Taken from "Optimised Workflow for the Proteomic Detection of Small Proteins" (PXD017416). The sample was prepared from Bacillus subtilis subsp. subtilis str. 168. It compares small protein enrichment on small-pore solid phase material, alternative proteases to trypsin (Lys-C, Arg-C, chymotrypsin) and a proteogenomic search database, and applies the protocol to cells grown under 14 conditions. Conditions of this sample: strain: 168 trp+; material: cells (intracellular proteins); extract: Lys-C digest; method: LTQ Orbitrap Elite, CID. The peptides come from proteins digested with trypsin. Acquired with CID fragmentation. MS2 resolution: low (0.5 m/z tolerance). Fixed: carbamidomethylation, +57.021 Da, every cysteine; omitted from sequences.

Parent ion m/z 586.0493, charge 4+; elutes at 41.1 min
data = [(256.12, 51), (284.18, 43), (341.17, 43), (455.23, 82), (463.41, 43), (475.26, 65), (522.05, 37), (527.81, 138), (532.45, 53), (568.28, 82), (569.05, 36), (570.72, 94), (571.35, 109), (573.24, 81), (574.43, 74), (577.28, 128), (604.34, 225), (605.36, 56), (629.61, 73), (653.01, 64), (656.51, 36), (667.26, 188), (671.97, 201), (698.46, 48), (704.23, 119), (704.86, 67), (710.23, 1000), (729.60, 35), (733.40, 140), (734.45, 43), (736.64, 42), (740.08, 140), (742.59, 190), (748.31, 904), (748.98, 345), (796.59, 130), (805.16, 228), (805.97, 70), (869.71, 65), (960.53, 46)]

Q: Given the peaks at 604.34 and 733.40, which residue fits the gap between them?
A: Here the gap is 129.06, a match for glutamate (E) with its residue mass of 129.04.

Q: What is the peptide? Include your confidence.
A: VNELDERIGHFANIEETLNK - 99%

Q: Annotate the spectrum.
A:
y4: 475.26
b5: 571.35
b10-H2O++: 573.24
y5: 604.34
y5 isotope: 605.36
y17+++: 667.26
y18+++: 710.23
y6: 733.40
y6 isotope: 734.45
b13++ or y19+++: 748.31
b14++: 805.16
b15++: 869.71
y8: 960.53

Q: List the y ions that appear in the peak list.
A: y4, y5, y6, y8, y17 and y18.

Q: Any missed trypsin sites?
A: Missed sites: 1, after R7.

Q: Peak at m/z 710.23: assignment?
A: m/z 710.23 is assigned as y18+++, that is, the last 18 residues (ELDERIGHFANIEETLNK), charge 3+.